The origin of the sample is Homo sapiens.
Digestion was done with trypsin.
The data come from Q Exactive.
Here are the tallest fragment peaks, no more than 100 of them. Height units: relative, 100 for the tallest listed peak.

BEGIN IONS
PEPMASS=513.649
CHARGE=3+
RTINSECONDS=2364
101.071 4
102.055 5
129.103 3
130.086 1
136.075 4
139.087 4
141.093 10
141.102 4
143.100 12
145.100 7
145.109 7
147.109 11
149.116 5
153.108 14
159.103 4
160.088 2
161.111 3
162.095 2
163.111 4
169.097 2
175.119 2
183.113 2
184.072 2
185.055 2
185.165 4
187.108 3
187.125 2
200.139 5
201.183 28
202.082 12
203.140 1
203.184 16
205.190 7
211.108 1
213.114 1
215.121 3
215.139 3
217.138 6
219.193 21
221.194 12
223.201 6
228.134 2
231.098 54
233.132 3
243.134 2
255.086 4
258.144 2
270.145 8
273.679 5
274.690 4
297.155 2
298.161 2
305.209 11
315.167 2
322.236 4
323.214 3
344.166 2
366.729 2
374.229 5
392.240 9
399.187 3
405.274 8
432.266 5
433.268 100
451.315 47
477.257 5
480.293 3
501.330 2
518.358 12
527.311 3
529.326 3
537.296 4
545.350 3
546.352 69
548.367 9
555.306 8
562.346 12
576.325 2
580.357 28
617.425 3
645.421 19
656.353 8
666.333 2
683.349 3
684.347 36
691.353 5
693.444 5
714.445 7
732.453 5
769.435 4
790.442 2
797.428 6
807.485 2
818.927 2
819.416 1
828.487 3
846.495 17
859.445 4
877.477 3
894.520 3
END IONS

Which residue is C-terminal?
K = lysine.

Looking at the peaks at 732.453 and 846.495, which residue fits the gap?
Taking the difference yields 114.042, in agreement with asparagine (N), residue mass 114.043.

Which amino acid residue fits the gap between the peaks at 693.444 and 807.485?
gap=114.041; residue=asparagine (N); residue mass=114.043

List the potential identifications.
(+304.21)-QLVSNLEK(+304.21) (almost certain, 99%)

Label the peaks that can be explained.
101.07 = Q immonium, 102.06 = E immonium, 169.10 = internal-VS-H2O, 184.07 = internal-SN-H2O, 187.11 = internal-VS, 200.14 = internal-NL-CO, 202.08 = internal-SN, 215.14 = internal-LE-CO, 228.13 = internal-NL, 243.13 = internal-LE, 297.16 = internal-SNL-H2O, 305.21 = tag ion, 315.17 = internal-SNL, 405.27 = a1, 433.27 = b1, 451.32 = y1, 518.36 = a2, 529.33 = b2-NH3, 546.35 = b2, 562.35 = y2-H2O, 580.36 = y2, 617.43 = a3, 645.42 = b3, 693.44 = y3, 714.45 = b4-H2O, 732.45 = b4, 807.49 = y4, 828.49 = b5-H2O, 846.50 = b5, 894.52 = y5

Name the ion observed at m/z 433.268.
The peak at m/z 433.268 is assigned to b1, which represents the first residue (Q), charge 1+.